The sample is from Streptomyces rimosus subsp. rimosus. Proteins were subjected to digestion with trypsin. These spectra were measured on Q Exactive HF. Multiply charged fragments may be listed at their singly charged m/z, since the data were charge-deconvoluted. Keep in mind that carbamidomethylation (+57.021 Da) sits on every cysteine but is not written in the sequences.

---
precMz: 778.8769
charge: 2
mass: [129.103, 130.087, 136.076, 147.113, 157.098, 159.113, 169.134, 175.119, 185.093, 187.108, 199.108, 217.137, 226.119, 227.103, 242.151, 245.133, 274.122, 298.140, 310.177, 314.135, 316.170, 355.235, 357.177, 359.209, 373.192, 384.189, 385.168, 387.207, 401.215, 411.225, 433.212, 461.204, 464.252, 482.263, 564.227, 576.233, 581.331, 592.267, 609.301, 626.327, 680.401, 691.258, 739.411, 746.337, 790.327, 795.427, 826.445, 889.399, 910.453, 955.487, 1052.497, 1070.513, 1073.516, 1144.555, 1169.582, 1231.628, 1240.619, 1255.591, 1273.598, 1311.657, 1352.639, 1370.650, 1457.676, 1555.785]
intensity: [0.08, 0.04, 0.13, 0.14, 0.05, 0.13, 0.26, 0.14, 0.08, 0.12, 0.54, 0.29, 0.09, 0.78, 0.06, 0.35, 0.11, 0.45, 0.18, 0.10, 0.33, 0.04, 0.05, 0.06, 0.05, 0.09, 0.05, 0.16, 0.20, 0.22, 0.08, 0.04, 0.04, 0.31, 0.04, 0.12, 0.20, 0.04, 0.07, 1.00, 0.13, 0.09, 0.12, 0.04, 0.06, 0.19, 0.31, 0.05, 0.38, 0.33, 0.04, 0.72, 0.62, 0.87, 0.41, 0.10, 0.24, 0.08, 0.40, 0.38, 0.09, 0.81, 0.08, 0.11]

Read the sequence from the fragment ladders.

The 2+ precursor at m/z 778.8769 corresponds to a neutral mass of 1555.739 Da.

y ladder, read from the C-terminal end, beginning with water plus a proton (19.018):
y1 147.113: +128.095 = K
y2 310.177: +163.064 = Y
y3 411.225: +101.048 = T
y4 482.263: +71.038 = A
y5 581.331: +99.068 = V
y6 680.401: +99.070 = V
y7 795.427: +115.026 = D
y8 910.453: +115.026 = D
y9 1073.516: +163.063 = Y
y10 1144.555: +71.039 = A
y11 1273.598: +129.043 = E
y12 1370.650: +97.052 = P
y13 1457.676: +87.026 = S
Remainder from the last y ion to MH+: 99.07 = V

VSPEAYDDVVATYK matches; calculated mass 1555.741 Da.

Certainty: 0.99
Ions assigned:
129.103 y1-H2O
130.087 y1-NH3
136.076 imm Y
147.113 y1
159.113 a2
187.108 b2
298.140 int PEA
310.177 y2
314.135 int SPE
411.225 y3
461.204 int PEAY
464.252 y4-H2O
482.263 y4
576.233 int PEAYD
581.331 y5
680.401 y6
691.258 int PEAYDD
795.427 y7
910.453 y8
1073.516 y9
1144.555 y10
1255.591 y11-H2O
1273.598 y11
1352.639 y12-H2O
1370.650 y12
1457.676 y13